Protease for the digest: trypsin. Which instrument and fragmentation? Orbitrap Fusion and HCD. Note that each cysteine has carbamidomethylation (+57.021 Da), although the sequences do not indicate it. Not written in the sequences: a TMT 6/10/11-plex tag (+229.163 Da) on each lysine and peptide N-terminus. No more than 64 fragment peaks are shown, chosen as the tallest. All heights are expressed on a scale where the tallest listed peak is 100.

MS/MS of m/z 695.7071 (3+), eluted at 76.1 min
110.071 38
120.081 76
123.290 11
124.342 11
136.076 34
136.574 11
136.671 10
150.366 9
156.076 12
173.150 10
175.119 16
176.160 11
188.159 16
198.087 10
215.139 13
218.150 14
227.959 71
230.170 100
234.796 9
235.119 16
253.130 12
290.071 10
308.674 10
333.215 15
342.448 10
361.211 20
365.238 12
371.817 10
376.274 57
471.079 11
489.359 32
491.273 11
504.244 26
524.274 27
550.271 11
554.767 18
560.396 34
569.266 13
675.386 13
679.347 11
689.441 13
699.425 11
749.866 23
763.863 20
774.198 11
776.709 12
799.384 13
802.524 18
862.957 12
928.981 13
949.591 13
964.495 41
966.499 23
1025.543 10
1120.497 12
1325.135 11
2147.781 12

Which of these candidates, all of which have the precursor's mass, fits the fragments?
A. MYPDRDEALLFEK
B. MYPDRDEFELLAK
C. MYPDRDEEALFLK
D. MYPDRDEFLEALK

Choice D, MYPDRDEFLEALK. How many b and y ions match? 7 for A, 9 for B, 8 for C and 11 for D.

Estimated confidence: 0.99
Peak labels: 120.081 is F immonium, 136.076 is Y immonium, 230.170 is intact tag, 333.215 is a1, 361.211 is b1, 376.274 is y1, 489.359 is y2, 504.244 is b6++, 524.274 is b2, 560.396 is y3, 675.386 is y9++, 689.441 is y4, 802.524 is y5, 862.957 is y12++, 949.591 is y6